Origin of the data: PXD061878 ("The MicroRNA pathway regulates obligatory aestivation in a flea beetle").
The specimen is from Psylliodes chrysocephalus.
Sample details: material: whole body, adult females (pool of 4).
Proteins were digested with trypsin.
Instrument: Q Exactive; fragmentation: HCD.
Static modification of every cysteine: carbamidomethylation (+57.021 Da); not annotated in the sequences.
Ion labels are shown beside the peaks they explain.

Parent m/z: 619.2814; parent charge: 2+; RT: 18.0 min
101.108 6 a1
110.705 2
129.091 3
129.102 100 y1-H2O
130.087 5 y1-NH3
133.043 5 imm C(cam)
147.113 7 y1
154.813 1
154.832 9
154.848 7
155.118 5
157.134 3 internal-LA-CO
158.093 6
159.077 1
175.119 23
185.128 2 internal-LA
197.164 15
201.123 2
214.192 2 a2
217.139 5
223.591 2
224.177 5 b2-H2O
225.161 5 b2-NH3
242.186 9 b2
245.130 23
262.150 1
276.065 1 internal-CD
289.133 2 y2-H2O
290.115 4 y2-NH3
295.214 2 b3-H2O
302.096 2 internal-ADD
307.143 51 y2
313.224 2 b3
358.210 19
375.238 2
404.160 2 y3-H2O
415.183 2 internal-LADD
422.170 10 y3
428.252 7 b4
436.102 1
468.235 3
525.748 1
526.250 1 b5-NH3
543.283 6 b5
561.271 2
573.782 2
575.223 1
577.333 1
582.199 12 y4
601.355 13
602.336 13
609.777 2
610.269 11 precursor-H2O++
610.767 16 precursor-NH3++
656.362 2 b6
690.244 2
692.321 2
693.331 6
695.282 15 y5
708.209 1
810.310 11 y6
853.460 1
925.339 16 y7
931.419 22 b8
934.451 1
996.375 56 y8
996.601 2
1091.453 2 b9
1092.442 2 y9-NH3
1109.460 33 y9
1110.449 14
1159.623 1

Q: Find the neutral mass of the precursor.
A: 1236.548 Da, calculated as (m/z − 1.00728) × 2.

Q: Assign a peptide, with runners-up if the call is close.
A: KLADDLCDCK (confidence 99%)

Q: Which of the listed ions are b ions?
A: b2, b3, b4, b5, b6, b8 and b9.

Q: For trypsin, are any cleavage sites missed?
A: Yes; the enzyme missed 1, after K1.

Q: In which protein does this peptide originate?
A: Paramyosin (PSYICH_LOCUS13448, A0A9P0GES1), residues 432 to 441.